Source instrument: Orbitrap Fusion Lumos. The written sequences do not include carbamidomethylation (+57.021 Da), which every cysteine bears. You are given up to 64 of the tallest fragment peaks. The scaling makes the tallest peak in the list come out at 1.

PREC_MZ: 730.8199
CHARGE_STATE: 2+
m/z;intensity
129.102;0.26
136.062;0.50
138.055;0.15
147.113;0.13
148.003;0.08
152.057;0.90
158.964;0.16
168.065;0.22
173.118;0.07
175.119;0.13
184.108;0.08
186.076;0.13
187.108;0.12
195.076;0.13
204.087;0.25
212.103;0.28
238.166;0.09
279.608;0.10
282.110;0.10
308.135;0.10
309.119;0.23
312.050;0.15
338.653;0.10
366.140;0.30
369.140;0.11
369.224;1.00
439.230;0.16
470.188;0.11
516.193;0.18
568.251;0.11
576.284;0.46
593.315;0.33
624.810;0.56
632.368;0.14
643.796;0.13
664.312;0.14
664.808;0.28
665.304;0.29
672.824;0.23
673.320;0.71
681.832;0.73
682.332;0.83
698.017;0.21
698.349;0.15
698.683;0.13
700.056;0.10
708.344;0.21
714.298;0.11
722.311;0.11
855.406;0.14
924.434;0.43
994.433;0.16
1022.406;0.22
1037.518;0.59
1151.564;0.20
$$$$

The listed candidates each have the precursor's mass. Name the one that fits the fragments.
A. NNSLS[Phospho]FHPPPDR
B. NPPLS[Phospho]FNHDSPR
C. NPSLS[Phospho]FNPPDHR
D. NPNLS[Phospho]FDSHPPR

Answer: D
The matched b and y ions number 1 for A, 2 for B, 2 for C and 9 for D.

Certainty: 99%
Peak assignments:
175.119: y1
369.224: y3
593.315: y5
708.344: y6
855.406: y7
1022.406: y8
568.251: y9(2+)
212.103: b2
439.230: b4
576.284: y5-NH3
924.434: y8-H3PO4
1037.518: y9-H3PO4
1151.564: y10-H3PO4
624.810: y11-H3PO4(2+)
195.076: b2-NH3
308.135: b3-H2O
309.119: b3-NH3
994.433: b9-H3PO4
184.108: a2
681.832: p-H3PO4(2+)
722.311: p-NH3(2+)
682.332: p-H3PO4(2+)+i